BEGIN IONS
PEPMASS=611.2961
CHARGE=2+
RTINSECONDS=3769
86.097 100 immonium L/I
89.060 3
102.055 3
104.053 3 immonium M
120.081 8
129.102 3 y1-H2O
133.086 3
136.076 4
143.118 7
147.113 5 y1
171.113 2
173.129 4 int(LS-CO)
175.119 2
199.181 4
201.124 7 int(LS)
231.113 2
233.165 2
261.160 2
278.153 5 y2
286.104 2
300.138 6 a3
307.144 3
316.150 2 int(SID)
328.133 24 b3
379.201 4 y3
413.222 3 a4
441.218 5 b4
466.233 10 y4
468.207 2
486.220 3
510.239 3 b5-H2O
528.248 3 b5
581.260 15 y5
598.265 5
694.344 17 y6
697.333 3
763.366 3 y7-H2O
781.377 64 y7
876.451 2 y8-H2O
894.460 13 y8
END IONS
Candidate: C[+39.9949]ALLSIDSTMK
Conf.: favoured, 70%

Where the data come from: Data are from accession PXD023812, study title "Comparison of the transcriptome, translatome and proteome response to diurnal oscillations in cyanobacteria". The sample was prepared from Synechocystis sp. PCC 6803 substr. GT-I. Experimental condition: strain: PCC 6803 substrain GT-I; material: cells; medium: BG-11; setting: turbidostat photobioreactor, artificial day-night light regime, 7% CO2. Enzyme used for proteolysis: trypsin. Setup: Q Exactive HF, HCD.